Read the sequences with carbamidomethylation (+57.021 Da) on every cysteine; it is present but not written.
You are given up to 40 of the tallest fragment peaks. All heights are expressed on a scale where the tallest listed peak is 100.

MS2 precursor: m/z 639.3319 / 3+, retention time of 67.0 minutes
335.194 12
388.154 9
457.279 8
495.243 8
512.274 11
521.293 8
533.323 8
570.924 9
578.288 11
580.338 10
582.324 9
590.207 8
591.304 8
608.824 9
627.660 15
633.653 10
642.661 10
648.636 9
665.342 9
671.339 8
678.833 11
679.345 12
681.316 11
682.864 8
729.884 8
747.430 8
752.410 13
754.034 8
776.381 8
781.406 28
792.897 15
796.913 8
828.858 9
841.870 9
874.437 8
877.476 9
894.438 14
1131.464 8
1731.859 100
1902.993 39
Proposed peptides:
1. AIFEVFGEKNPYVSSTK - probable
Modified residues: none; Molecular formula: C89H134N20O27; Precursor error: +0.6 ppm; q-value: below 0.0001; Order taken from the database: A1-I2, E4-V5, F6-E8, K9-N10, P11-Y12, V13-S14, S15-K17
Interpreted peaks: 1731.859 (y15); 781.406 (y7); 792.897 (y14 2+); 335.194 (y3); 678.833 (y12 2+); 512.274 (y9 2+); 633.653 (parent-NH3 3+); 521.293 (y5)

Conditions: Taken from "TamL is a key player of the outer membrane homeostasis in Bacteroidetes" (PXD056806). Taxonomy: Flavobacterium johnsoniae. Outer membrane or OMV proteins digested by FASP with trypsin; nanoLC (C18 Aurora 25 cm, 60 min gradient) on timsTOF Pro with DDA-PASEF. Conditions of this sample: medium: CYE medium. Protease: trypsin. Spectra were acquired on timsTOF Pro.